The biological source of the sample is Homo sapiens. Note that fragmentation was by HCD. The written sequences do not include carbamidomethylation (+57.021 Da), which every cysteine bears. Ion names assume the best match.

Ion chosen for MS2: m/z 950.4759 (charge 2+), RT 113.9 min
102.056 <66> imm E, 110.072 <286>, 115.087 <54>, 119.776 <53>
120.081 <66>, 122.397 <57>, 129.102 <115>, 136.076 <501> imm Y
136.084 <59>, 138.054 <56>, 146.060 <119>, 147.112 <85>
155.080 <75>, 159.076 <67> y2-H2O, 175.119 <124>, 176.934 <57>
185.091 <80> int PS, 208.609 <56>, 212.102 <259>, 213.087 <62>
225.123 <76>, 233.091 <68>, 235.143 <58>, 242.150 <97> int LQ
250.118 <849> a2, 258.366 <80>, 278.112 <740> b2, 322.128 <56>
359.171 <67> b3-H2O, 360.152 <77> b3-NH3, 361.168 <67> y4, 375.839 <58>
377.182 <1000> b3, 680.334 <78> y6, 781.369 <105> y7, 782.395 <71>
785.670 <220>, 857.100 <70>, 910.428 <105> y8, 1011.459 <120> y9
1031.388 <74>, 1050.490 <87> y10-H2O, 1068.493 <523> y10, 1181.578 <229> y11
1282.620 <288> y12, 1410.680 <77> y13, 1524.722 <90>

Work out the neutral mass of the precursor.
Computed: 1898.937 Da. Method: (m/z − 1.00728) × 2.

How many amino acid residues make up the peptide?
17 residues in total.

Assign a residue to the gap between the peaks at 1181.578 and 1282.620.
Delta = 101.042; match: threonine (T) (residue mass 101.048).

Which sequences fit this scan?
* NYVLQTLGTETYRPSSA - secure, 99%

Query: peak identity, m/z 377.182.
At m/z 377.182 the ion is b3, which denotes the first 3 residues (NYV), charge 1+.

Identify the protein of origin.
Importin subunit beta-1 (KPNB1, Q14974), residues 93 to 109.